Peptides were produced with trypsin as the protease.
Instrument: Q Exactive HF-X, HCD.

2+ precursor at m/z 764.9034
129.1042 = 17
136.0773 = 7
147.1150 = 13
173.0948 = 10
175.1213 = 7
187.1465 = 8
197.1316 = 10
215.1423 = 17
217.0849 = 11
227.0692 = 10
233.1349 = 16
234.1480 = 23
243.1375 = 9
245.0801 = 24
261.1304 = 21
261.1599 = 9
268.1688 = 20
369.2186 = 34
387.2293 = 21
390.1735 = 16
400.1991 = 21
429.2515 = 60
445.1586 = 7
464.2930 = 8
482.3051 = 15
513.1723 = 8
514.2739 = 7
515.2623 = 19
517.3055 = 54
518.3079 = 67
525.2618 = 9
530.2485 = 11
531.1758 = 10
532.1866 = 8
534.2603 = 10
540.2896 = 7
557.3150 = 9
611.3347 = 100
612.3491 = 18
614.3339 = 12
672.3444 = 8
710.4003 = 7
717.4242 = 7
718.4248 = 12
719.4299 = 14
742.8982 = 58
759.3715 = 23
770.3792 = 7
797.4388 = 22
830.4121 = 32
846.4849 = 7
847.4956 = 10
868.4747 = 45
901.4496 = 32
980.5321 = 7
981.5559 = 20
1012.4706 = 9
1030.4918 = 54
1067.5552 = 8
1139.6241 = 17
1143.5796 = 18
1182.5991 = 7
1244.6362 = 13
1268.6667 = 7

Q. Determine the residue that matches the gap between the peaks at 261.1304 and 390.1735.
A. With a residue mass of 129.0426, glutamate (E) matches the gap of 129.0431.

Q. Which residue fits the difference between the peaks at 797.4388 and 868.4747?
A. The interval measures 71.0359 and matches alanine (A), residue mass 71.0371.

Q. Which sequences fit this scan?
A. M(ox)LEGTIASVPPQGGR
Posterior probability: 0.99

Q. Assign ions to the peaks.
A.
175.1213	y1
197.1316	b2-CH4SO
233.1349	a2
261.1304	b2
390.1735	b3
400.1991	y4-NH3
514.2739	y5
611.3347	y6
710.4003	y7
797.4388	y8
868.4747	y9
981.5559	y10
1139.6241	y12
1268.6667	y13

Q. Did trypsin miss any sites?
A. Missed cleavages: none.